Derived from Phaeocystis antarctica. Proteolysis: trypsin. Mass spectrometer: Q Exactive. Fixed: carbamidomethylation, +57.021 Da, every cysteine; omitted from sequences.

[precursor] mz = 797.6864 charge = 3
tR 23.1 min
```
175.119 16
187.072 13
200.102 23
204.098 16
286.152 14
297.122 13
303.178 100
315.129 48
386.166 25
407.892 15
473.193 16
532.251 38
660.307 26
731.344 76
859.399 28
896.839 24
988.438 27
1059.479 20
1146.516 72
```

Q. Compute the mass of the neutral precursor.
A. 2390.037 Da, found by subtracting 1.00728 from the m/z and multiplying the difference by 3.

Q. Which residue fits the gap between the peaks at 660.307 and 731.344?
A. The separation is 71.037, consistent with alanine (A) at residue mass 71.037.

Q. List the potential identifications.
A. DAQASSVGDTNAQSAEQAQNDQR, probability 99%

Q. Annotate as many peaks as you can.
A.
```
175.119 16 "y(1)"
187.072 13 "b(2)"
200.102 23 "internal AQ"
204.098 16 "unassigned"
286.152 14 "y(2)-17"
297.122 13 "b(3)-18"
303.178 100 "y(2)"
315.129 48 "b(3)"
386.166 25 "b(4)"
407.892 15 "unassigned"
473.193 16 "b(5)"
532.251 38 "y(4)"
660.307 26 "y(5)"
731.344 76 "y(6)"
859.399 28 "y(7)"
896.839 24 "unassigned"
988.438 27 "y(8)"
1059.479 20 "y(9)"
1146.516 72 "y(10)"
```

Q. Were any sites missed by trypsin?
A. None were missed.